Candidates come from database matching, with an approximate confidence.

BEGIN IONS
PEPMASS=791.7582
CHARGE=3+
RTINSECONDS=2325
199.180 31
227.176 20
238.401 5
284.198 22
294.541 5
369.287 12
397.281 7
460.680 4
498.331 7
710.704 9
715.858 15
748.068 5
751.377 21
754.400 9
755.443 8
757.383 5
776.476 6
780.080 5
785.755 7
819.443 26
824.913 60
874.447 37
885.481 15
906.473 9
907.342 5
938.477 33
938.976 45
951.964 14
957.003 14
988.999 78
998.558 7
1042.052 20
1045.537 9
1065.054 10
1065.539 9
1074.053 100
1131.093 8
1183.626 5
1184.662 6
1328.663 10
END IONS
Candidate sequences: {"LLGLTQVFAGRPEGDPM[Oxidation]SSLLR": "probable"}
Elemental formula: C104H173N29O32S | Calculated monoisotopic mass: 2372.2522 Da | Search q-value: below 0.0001 | Source protein: SCP-2 sterol transfer family protein (FEAC_06180, A0A0D8FW49) | Protein positions: 122-143 | Protein's organism: Ferrimicrobium acidiphilum | Order taken from the database: G10-D15, P16-R22
Peak identities: 199.18 (a2); 227.18 (b2); 284.20 (b3); 369.29 (a4); 397.28 (b4); 498.33 (b5); 715.86 (y13(2+)); 751.38 (y14(2+)); 755.44 (y7-CH4SO); 785.76 (precursor-H2O(3+)); 819.44 (y7); 824.91 (y15(2+)); 874.45 (y16(2+)); 906.47 (y17-CH4SO(2+)); 938.48 (y17(2+)); 938.98 (y17(2+) 13C); 957.00 (y18-CH4SO(2+)); 989.00 (y18(2+)); 1042.05 (y20-CH4SO(2+)); 1045.54 (y19(2+)); 1065.05 (y20-H2O(2+)); 1065.54 (y20-NH3(2+)); 1074.05 (y20(2+))

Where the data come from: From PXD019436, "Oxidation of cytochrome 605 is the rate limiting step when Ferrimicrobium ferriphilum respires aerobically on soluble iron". organism=Ferrimicrobium acidiphilum DSM 19497. Sample conditions: strain: DSM 19497; material: cells. Protease for the digest: trypsin. The peptide ions were fragmented by HCD; the mass spectrometer was Orbitrap Fusion.